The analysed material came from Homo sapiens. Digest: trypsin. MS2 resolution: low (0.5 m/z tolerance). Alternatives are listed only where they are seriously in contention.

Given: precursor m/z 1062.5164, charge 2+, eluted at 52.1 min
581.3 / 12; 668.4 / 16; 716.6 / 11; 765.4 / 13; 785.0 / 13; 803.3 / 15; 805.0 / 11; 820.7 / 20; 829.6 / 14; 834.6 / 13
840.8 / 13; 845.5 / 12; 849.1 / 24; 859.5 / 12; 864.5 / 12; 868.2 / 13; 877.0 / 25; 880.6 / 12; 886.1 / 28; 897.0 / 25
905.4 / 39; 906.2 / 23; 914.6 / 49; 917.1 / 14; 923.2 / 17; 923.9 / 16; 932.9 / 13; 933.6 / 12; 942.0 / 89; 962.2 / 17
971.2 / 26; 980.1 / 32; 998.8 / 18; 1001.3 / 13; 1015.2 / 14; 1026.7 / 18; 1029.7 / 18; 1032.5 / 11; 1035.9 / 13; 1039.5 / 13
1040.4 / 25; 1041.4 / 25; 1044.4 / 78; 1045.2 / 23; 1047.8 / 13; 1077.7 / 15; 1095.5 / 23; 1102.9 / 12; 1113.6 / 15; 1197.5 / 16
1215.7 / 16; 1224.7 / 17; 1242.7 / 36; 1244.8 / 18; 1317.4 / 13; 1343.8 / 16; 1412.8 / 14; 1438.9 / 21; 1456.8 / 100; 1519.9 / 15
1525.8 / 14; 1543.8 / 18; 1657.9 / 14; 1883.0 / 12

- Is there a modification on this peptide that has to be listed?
  Nope.

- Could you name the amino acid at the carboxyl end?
  Phenylalanine, written F.

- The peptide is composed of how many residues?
  Peptide length = 19 residues.

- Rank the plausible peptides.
  LQPHEFQGGTFTISNLGMF
Posterior probability: 0.99

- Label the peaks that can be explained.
  1456.8	b13
942.0	y17(2+)
914.6	b17(2+)
1242.7	b11
980.1	b18(2+)
1095.5	b10
1543.8	b14
1244.8	y12
1029.7	y9
1224.7	b11-18
1343.8	b12
668.4	y6
1519.9	y14
1113.6	y10-17
1077.7	b10-18
1525.8	b14-18
1657.9	b15
880.6	b7
864.5	y8-18
1883.0	y17
581.3	y5

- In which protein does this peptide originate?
  Dihydrolipoyllysine-residue acetyltransferase component of pyruvate dehydrogenase complex, mitochondrial (DLAT, P10515), residues 553 to 571.

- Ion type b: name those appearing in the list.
  b7, b10, b11, b12, b13, b14, b15, b17 and b18.

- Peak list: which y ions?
  y5, y6, y9, y12, y14 and y17.